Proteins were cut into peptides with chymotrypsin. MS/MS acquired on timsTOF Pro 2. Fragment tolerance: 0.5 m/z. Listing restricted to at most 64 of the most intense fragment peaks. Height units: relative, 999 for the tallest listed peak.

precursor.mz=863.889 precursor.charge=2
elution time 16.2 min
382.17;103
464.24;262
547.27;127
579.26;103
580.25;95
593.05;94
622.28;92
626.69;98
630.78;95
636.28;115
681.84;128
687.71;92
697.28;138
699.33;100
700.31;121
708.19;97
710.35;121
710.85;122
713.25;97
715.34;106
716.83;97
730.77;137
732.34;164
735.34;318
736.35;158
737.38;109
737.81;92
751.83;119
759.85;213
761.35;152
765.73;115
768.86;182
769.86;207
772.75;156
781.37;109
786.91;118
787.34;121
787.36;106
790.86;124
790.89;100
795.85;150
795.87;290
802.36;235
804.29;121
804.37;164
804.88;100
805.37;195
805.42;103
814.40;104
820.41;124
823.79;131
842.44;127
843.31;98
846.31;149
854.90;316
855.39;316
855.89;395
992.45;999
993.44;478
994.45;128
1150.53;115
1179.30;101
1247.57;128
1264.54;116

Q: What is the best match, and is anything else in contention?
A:
  STFQDGVPKTEGDSSAT | near certain

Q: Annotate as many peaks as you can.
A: 992.45 = y10, 993.44 = y10 M+1, 735.34 = b7, 854.90 = p-H2O²⁺, 464.24 = b4, 769.86 = y15²⁺, 736.35 = b7 M+1, 1247.57 = b12, 820.41 = y16²⁺, 636.28 = b6, 814.40 = b8-H2O, 579.26 = b5